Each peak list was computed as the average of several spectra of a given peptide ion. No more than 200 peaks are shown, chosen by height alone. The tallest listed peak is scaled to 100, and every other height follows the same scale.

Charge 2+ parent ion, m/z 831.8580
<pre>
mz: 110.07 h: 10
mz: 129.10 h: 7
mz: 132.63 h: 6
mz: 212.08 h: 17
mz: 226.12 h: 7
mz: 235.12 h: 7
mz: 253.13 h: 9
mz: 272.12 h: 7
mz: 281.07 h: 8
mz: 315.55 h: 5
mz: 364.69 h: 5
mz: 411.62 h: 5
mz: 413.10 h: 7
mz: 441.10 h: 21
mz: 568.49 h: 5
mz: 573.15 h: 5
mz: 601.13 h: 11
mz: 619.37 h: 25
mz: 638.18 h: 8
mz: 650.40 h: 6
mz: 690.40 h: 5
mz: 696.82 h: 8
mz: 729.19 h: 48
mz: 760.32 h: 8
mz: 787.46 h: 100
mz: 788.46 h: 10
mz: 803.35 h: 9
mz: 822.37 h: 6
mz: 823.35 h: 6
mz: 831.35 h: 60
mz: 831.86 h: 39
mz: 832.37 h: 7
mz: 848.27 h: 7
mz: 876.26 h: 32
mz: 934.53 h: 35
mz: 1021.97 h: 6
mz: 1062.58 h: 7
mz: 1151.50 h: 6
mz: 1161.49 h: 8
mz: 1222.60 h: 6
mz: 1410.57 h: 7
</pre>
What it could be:
- C(pyrocam)HC(cam)C(cam)QFPAPLRPH (99%)
Order not shown by the fragments: C1-H2, P9-R11, P12-H13
Ions assigned: y7 787.46, b5 729.19, parent 2+ 831.86, y8 934.53, b6 876.26, y5 619.37, b3 441.10, b4 601.13, imm. H 110.07, y7 M+1 788.46, y2 253.13, b2 281.07, parent 2+ M+1 832.37, a3 413.10, y9 1062.58, a6 848.27, b11 1410.57, y2-H2O 235.12, y10 1222.60, parent-NH3 2+ 823.35, y6 690.40

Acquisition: The specimen is from Escherichia coli. Fragmentation was carried out by HCD.